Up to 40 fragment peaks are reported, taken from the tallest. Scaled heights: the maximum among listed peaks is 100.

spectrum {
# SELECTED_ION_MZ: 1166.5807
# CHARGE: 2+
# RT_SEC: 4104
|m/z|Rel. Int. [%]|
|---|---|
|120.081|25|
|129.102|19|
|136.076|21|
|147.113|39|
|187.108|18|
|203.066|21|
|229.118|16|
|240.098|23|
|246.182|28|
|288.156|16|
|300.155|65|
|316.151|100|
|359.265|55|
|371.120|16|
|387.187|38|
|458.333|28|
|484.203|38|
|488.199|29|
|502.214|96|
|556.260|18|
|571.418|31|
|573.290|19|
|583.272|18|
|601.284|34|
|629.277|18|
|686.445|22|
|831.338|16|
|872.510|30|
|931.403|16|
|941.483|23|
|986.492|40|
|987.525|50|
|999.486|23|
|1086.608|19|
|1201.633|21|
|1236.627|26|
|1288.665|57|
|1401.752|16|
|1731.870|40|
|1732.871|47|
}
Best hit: SDIADVGGDTLSDVDADDLVLVK (99%)
PTMs: none; Formula: C98H162N24O41; Calculated mass: 2331.1329 Da; Cleavages seen: 16 of 22; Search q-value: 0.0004; Measured neutral mass: 2331.147 Da; Order not fixed by the main ion series: S1-D2, G7-T10, V14-D15, A16-D17
Explained peaks: [(129.102, "y1-H2O"), (147.113, "y1"), (203.066, "b2"), (229.118, "internal-DI"), (246.182, "y2"), (288.156, "a3"), (300.155, "internal-DIA"), (316.151, "b3"), (359.265, "y3"), (387.187, "b4"), (458.333, "y4"), (484.203, "b5-H2O"), (502.214, "b5"), (571.418, "y5"), (573.290, "a6"), (583.272, "b6-H2O"), (601.284, "b6"), (686.445, "y6"), (872.510, "y8"), (931.403, "b10"), (1086.608, "y10"), (1201.633, "y11"), (1288.665, "y12"), (1401.752, "y13"), (1731.870, "y17"), (1732.871, "y17 isotope")]

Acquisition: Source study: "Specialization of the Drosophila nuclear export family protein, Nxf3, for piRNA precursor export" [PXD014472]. Species of origin: Drosophila melanogaster. The study asks how piRNA precursors from dual-strand clusters in Drosophila ovaries are exported from the nucleus, and identifies Bootlegger and Nxf3 as required factors. Nxf3 was immunoprecipitated from wild-type ovaries and its co-purifying proteins were identified by mass spectrometry. Sample details: strain: w1118; material: ovary; genotype: wild type (control); time: 3-5 days old; treatment: Nxf3 immunoprecipitation; extract: anti-Nxf3 immunoprecipitate, on-bead trypsin digest. The sample was digested using trypsin. Spectra were acquired by HCD fragmentation; the instrument was Q Exactive HF.